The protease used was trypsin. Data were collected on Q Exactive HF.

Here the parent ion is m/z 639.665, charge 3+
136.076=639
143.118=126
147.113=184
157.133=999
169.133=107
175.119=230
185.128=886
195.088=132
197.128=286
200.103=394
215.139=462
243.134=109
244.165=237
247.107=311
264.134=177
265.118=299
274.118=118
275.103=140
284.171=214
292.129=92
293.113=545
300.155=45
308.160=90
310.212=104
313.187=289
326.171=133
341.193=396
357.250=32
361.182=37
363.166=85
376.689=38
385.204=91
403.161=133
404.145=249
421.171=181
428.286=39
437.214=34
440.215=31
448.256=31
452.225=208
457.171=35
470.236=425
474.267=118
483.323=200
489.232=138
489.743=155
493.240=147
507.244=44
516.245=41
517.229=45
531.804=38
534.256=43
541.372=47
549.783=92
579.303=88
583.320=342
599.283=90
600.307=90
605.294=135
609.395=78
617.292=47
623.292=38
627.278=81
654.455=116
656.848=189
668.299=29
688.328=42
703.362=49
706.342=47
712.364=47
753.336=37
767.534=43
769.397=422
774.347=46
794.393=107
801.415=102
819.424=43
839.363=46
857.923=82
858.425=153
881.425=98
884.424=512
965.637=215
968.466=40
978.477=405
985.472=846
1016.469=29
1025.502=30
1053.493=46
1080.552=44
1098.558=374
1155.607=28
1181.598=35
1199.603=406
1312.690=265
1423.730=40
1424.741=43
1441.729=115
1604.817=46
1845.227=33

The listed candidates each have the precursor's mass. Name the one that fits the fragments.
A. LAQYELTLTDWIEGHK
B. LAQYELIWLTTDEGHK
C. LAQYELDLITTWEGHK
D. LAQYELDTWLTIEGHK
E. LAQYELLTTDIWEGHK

A, which is LAQYELTLTDWIEGHK. Matched b and y ions per candidate: 21 for A, 13 for B, 14 for C, 14 for D and 18 for E.

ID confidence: 99%
Fragment matches: 136.076 -> Y immonium, 147.113 -> y1, 157.133 -> a2, 185.128 -> b2, 195.088 -> int(GH), 197.128 -> int(LT-H2O), 200.103 -> int(AQ), 215.139 -> int(LT), 243.134 -> int(EL), 264.134 -> int(QY-CO), 265.118 -> int(YE-CO), 275.103 -> int(YE-H2O), 284.171 -> y2, 292.129 -> int(QY), 293.113 -> int(YE), 300.155 -> int(IEG), 313.187 -> b3, 341.193 -> y3, 363.166 -> int(AQY), 376.689 -> y6-NH3++, 385.204 -> y6++, 403.161 -> int(TDW), 421.171 -> int(QYE), 437.214 -> int(IEGH), 452.225 -> y4-H2O, 470.236 -> y4, 493.240 -> y8++, 507.244 -> int(YELT), 516.245 -> int(LTDW), 534.256 -> int(QYEL), 549.783 -> y9++, 583.320 -> y5, 600.307 -> y10++, 605.294 -> b5, 656.848 -> y11++, 712.364 -> y12-H2O++, 769.397 -> y6, 794.393 -> y13-NH3++, 801.415 -> b7-H2O, 819.424 -> b7, 857.923 -> y14-H2O++, 858.425 -> y14-NH3++, 884.424 -> y7, 985.472 -> y8, 1080.552 -> y9-H2O, 1098.558 -> y9, 1181.598 -> y10-H2O, 1199.603 -> y10, 1312.690 -> y11, 1423.730 -> y12-H2O, 1424.741 -> y12-H2O isotope, 1441.729 -> y12